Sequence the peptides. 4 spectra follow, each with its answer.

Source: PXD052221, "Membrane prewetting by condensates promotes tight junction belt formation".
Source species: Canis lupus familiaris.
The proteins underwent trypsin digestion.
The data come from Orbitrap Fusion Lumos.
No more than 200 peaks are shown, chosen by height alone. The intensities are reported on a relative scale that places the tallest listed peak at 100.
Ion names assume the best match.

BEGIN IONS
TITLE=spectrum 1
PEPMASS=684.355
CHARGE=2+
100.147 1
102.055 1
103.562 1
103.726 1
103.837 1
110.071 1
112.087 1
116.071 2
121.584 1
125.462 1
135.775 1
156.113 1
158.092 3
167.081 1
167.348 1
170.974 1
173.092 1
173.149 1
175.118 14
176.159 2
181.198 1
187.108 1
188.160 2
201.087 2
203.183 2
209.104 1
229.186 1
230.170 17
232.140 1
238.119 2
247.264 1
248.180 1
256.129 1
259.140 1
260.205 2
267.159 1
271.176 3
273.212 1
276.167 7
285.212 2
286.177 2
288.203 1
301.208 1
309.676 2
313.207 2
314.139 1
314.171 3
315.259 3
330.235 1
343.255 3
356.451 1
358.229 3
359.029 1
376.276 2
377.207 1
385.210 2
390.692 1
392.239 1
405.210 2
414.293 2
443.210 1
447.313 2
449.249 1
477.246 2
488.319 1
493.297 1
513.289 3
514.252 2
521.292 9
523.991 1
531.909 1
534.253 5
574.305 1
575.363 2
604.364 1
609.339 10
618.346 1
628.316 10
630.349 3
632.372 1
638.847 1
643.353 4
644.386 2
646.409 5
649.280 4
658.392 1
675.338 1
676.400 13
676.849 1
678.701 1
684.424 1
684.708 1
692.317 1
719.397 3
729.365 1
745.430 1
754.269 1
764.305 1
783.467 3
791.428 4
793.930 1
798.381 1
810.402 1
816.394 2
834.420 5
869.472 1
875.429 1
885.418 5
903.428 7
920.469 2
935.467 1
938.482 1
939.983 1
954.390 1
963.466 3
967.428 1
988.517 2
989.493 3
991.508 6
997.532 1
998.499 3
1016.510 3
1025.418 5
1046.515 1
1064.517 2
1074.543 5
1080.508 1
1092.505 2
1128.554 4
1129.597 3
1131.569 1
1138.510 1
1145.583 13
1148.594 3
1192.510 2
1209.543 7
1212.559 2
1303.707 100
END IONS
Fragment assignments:
175.118,y1 +R
288.203,y2 +L
488.319,y4 +SI
676.400,y6 +TS
791.428,y7 +D
920.469,y8 +E
991.508,y9 +A
377.207,b1 +(tmt)-M(ox)
692.317,b4 +AED
967.428,b7 +TSS
1080.508,b8 +I
158.092,y1-NH3
271.176,y2-NH3
658.392,y6-H2O
513.289,b3-CH4SO
628.316,b4-CH4SO
729.365,b5-CH4SO
816.394,b6-CH4SO
903.428,b7-CH4SO
1016.510,b8-CH4SO
1129.597,b9-CH4SO
102.055,imm(E)
112.087,imm(R-NH3)
230.170,tag ion
Possible identities:
#1 (tmt)-M(ox)AEDTSSILR - 90%
Precursor neutral mass: 1366.695 Da

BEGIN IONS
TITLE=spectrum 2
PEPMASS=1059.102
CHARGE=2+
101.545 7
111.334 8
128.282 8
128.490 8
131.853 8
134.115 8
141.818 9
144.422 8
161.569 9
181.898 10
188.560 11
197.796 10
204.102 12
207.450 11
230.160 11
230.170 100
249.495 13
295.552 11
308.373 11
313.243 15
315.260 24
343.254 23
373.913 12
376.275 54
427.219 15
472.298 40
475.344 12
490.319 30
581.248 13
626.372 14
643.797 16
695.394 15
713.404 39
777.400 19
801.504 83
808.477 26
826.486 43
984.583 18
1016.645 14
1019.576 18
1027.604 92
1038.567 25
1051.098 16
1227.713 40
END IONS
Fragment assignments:
376.275,y1 +K(tmt)
490.319,y2 +N
801.504,y5 +PTI
1227.713,y9
343.254,b1 +(tmt)-L
472.298,b2 +E
777.400,b5 +M(ox)AS
626.372,b4-CH4SO
713.404,b5-CH4SO
826.486,b6-CH4SO
1038.567,b8-CH4SO
315.260,a1
427.219,internal PDLT
230.170,tag ion
Possible identities:
#1 (tmt)-LEM(ox)ASLPDLTPTINK(tmt) - 99%
Precursor neutral mass: 2116.189 Da

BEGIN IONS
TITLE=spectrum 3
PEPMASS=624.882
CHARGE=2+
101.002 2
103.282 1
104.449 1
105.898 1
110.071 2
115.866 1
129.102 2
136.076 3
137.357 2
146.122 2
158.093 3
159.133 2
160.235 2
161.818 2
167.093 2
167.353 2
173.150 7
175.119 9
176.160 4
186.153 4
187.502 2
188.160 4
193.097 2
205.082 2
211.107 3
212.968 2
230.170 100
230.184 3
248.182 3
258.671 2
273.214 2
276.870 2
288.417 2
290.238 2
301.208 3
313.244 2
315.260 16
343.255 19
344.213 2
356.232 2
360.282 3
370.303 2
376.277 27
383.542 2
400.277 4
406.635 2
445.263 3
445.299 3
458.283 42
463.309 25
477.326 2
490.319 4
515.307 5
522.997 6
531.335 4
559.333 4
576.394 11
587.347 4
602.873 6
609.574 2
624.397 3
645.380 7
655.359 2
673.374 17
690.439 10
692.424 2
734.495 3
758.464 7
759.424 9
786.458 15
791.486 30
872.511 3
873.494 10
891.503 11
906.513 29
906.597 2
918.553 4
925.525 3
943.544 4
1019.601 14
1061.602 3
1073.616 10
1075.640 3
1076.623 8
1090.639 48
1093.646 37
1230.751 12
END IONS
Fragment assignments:
376.277,y1 +K(tmt)
463.309,y2 +S
576.394,y3 +L
690.439,y4 +N
791.486,y5 +T
906.513,y6 +D
343.255,b1 +(tmt)-I
458.283,b2 +D
559.333,b3 +T
673.374,b4 +N
786.458,b5 +L
873.494,b6 +S
445.299,y2-H2O
655.359,b4-H2O
315.260,a1
531.335,a3
645.380,a4
758.464,a5
230.170,tag ion
Possible identities:
#1 (tmt)-IDTNLSK(tmt) - 99%
Precursor neutral mass: 1247.749 Da

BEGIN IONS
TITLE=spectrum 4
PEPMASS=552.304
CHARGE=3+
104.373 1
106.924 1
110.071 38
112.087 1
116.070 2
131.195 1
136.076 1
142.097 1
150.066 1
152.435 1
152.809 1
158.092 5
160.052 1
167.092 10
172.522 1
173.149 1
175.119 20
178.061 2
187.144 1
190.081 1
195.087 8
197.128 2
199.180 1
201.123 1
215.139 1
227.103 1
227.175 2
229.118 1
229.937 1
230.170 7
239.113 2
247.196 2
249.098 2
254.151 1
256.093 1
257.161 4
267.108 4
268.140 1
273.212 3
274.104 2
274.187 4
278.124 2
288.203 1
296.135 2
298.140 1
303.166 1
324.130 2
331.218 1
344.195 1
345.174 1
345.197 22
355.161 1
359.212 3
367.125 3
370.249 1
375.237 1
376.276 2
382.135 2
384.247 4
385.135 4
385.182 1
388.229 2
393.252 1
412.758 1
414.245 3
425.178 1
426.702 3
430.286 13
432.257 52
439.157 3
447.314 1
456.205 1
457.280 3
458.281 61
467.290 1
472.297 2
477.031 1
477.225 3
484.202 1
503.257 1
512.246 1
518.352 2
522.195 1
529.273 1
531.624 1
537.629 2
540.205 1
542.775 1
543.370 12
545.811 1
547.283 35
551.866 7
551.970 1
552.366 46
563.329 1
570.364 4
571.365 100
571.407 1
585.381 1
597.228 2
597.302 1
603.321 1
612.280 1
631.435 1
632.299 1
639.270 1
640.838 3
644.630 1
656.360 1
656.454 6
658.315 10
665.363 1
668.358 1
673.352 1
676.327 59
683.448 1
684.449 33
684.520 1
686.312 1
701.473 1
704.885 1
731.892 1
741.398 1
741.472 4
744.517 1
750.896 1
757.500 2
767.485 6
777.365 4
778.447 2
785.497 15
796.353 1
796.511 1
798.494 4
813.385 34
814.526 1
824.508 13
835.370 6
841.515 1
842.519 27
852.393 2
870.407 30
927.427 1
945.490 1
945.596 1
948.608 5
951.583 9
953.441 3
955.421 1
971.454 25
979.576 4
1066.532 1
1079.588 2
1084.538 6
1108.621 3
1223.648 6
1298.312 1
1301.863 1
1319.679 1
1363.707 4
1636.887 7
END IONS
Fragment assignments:
175.119,y1 +R
274.187,y2 +V
375.237,y3 +T
432.257,y4 +G
547.283,y5 +D
676.327,y6 +E
813.385,y7 +H
870.407,y8 +G
971.454,y9 +T
1084.538,y10 +L
542.775,y10 2+
345.197,b1 +(tmt)-D
458.281,b2 +L
571.365,b3 +L
684.449,b4 +L
785.497,b5 +T
842.519,b6 +G
979.576,b7 +H
1108.621,b8 +E
1223.648,b9 +D
640.838,b10 2+ +G
158.092,y1-NH3
257.161,y2-NH3
414.245,y4-H2O
529.273,y5-H2O
658.315,y6-H2O
796.353,y7-NH3
852.393,y8-H2O
426.702,y8-H2O 2+
953.441,y9-H2O
477.225,y9-H2O 2+
1066.532,y10-H2O
767.485,b5-H2O
824.508,b6-H2O
545.811,b8-H2O 2+
603.321,b9-H2O 2+
1363.707,b11-H2O
731.892,b12-H2O 2+
430.286,a2
543.370,a3
656.454,a4
757.500,a5
814.526,a6
951.583,a7
167.092,internal GH-CO
187.144,internal LT-CO
195.087,internal GH
197.128,internal LT-H2O
199.180,internal LL-CO
201.123,internal TV
215.139,internal LT
227.175,internal LL
239.113,internal HE-CO
249.098,internal HE-H2O
256.093,internal DGT-H2O
267.108,internal HE
274.104,internal DGT
278.124,internal TGH-H2O
296.135,internal TGH
324.130,internal GHE
382.135,internal HED
425.178,internal TGHE
439.157,internal GHED
110.071,imm(H)
112.087,imm(R-NH3)
230.170,tag ion
Possible identities:
#1 (tmt)-DLLLTGHEDGTVR - 99%
Precursor neutral mass: 1653.890 Da